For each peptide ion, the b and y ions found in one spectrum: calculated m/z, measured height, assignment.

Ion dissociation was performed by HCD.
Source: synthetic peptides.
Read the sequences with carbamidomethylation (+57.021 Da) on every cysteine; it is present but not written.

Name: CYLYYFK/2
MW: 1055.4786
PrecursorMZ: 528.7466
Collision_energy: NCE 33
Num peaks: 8
147.11 82 y1
294.18 100 y2
324.10 61 b2
437.19 41 b3
457.24 67 y3
620.31 66 y4
733.39 94 y5
896.46 29 y6

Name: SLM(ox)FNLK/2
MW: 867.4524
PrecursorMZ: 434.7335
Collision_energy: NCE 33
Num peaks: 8
147.11 53 y1
201.12 40 b2
260.20 36 y2
348.16 9 b3
374.24 37 y3
391.22 8 y6++
521.31 50 y4
668.34 100 y5

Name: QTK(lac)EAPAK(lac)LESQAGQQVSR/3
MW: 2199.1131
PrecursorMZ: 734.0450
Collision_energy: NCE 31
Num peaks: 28
175.12 100 y1
262.15 44 y2
361.22 21 y3
364.18 1 b6++
373.20 7 y7++
480.75 2 y9++
489.28 26 y4
499.76 23 b8++
556.30 5 b9++
559.27 13 b4
620.82 4 b10++
630.31 59 b5
674.36 99 y6
727.36 9 b6
728.37 13 b12++
745.40 98 y7
785.91 5 y14++
798.40 26 b7
856.43 17 b15++
873.45 40 y8
960.49 58 y9
969.99 1 b17++
986.01 2 y17++
998.52 22 b8
1036.53 3 y18++
1089.53 39 y10
1111.60 7 b9
1202.61 14 y11